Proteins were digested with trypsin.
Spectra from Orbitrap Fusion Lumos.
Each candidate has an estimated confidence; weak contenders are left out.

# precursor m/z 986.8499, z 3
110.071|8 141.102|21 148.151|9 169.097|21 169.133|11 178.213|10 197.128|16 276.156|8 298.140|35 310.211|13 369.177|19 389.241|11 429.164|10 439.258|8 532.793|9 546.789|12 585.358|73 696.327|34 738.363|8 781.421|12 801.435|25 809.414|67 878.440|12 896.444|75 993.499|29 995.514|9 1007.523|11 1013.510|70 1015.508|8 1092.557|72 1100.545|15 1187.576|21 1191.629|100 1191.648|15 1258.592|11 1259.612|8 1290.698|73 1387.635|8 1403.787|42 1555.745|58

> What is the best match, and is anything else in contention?
ASALSEHISPVVVIPAEASSPDSEPVLEK 99%

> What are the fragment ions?
imm. H = 110.07, internal PA-CO = 141.10, internal PA = 169.10, internal PV-CO = 169.13, internal PV = 197.13, y2 = 276.16, internal PAE = 298.14, internal VIP = 310.21, internal PAEA = 369.18, y3 = 389.24, b11++ = 546.79, y5 = 585.36, b7 = 696.33, a8 = 781.42, y7 = 801.44, b8 = 809.41, b9-H2O = 878.44, b9 = 896.44, b10 = 993.50, y9-H2O = 995.51, y9 = 1013.51, b11 = 1092.56, y10 = 1100.55, y11 = 1187.58, b12 = 1191.63, y12 = 1258.59, b13 = 1290.70, y13 = 1387.64, b14 = 1403.79, y15 = 1555.75

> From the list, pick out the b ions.
b7, b8, b9, b10, b11, b12, b13 and b14.